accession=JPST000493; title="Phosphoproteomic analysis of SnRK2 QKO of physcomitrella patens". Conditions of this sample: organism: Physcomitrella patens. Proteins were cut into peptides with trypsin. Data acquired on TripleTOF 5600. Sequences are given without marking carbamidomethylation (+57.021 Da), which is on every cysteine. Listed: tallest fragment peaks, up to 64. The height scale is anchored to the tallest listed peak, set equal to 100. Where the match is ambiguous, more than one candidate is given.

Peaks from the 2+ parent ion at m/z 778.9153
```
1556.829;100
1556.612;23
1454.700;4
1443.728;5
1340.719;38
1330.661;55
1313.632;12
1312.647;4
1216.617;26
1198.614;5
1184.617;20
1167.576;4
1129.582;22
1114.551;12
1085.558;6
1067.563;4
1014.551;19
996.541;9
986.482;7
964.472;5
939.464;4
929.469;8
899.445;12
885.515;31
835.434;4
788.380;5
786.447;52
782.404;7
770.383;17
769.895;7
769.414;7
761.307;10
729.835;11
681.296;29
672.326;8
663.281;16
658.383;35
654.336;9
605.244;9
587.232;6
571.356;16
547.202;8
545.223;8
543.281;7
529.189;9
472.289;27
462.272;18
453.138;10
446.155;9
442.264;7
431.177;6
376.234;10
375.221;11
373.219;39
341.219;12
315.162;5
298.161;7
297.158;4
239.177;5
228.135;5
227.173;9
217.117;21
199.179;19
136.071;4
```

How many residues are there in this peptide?
Length: 14 residues.

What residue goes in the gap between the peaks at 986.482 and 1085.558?
Gap of 99.076 observed, consistent with residue mass 99.068 for valine (V).

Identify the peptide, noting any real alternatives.
IINSDEVQSVVRPT, probability 99%

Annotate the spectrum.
{"y2": 217.117, "y3": 373.219, "y4": 472.289, "y5": 571.356, "y6": 658.383, "y7": 786.447, "y8": 885.515, "y9": 1014.551, "y10": 1129.582, "y11": 1216.617, "y12": 1330.661, "y13": 1443.728, "b2": 227.173, "b3": 341.219, "b5": 543.281, "b6": 672.326, "b8": 899.445, "b9": 986.482, "b10": 1085.558, "b11": 1184.617, "b12": 1340.719, "y7-NH3": 769.414, "y9-H2O": 996.541, "y11-H2O": 1198.614, "y12-H2O": 1312.647, "y12-NH3": 1313.632, "b11-NH3": 1167.576, "a2": 199.179, "prec": 1556.829, "int(IN)": 228.135, "int(SDEV)": 431.177, "int(NSDE)": 446.155}

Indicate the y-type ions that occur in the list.
y2, y3, y4, y5, y6, y7, y8, y9, y10, y11, y12 and y13.